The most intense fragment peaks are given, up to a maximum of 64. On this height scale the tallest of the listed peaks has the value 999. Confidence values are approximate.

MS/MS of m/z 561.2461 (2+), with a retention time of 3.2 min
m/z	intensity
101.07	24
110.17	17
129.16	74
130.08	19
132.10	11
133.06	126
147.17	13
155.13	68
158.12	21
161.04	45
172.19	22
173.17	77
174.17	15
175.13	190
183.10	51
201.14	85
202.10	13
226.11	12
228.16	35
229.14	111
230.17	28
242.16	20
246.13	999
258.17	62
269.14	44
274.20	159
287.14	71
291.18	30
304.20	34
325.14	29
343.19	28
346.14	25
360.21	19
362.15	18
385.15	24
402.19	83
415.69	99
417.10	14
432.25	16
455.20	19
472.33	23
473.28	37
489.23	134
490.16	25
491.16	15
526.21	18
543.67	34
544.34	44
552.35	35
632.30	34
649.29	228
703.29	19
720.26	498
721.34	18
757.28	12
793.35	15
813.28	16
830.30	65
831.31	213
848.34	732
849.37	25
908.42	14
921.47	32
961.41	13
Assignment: C(+57.02)IQAC(+57.02)GQER, probability 0.50; C(+57.02)LQAC(+57.02)GQER, probability 0.50
I/L variants: identical fragment masses.
Neutral mass: 1120.478 Da
Ion assignments for the leading candidate:
133.06: a1
158.12: y1-NH3
175.13: y1
246.13: a2
274.20: b2
287.14: y2-NH3
304.20: y2
325.14: y5++
385.15: b3-NH3
402.19: b3
415.69: y7-H2O++
432.25: y3
473.28: b4
489.23: y4
490.16: y4 isotope
552.35: prec-H2O++
632.30: y5-NH3
649.29: y5
720.26: y6
721.34: y6 isotope
830.30: y7-H2O
831.31: y7-NH3
848.34: y7
849.37: y7 isotope

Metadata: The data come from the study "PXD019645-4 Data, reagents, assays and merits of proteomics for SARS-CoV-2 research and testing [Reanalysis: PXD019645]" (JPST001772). Spectral libraries for DIA and PRM assays of viral proteins were also generated. The peptides come from proteins digested with trypsin. Instrument | Orbitrap Fusion Lumos. The fragment scans are low resolution (about ±0.5 m/z).